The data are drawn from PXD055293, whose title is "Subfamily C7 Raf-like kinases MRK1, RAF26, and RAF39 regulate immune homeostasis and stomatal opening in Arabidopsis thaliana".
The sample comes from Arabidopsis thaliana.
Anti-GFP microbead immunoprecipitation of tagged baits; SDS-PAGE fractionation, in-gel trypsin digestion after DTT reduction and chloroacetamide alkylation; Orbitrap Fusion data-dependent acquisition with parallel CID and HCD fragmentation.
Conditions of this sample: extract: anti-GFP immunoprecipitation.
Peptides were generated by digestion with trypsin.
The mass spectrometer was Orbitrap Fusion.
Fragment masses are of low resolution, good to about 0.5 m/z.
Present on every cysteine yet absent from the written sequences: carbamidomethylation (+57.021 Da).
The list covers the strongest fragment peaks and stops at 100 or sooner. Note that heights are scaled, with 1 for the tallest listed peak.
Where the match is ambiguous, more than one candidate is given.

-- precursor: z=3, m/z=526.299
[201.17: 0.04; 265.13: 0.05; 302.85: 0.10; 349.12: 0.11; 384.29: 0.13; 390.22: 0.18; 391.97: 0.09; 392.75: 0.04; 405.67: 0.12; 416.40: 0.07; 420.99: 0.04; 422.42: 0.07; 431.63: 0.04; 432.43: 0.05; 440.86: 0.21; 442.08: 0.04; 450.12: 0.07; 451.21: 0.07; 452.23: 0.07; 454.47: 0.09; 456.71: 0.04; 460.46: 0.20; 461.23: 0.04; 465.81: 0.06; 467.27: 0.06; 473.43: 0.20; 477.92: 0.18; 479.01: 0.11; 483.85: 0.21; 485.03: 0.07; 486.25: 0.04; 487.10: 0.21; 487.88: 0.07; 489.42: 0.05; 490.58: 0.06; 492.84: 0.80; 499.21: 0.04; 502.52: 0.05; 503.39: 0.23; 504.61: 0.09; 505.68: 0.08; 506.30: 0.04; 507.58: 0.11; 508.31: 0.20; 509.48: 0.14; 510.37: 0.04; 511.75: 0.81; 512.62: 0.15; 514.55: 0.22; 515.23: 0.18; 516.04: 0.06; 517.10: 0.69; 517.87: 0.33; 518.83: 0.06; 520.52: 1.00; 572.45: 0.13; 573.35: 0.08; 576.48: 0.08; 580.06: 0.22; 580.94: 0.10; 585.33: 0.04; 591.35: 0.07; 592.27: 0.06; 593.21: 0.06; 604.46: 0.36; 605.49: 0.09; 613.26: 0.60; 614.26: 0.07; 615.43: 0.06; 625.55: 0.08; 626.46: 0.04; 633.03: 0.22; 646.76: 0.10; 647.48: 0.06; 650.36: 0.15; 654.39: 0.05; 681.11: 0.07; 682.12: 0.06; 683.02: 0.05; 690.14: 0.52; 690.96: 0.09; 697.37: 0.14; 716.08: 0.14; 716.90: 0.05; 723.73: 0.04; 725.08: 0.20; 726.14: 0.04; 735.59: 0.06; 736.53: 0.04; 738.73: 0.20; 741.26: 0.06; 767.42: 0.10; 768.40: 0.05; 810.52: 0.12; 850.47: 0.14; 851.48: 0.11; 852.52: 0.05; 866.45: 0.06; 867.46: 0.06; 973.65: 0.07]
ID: TPNIRDIYTLSRK - 0.50 / TPNIRDLYTLSRK - 0.50
Fragment matches (first sequence):
* 302.85 = y5^2
* 349.12 = b6^2
* 384.29 = y6^2
* 390.22 = y3
* 405.67 = b7^2
* 440.86 = y7^2
* 460.46 = y11^3
* 492.84 = y12^3
* 503.39 = y4
* 520.52 = precursor-18^3
* 576.48 = y9^2
* 604.46 = y5
* 605.49 = y5 13C
* 633.03 = y10^2
* 690.14 = y11^2
* 697.37 = b6
* 716.08 = b12^2
* 738.73 = y12^2
* 767.42 = y6
* 768.40 = y6 13C
* 810.52 = b7
* 973.65 = b8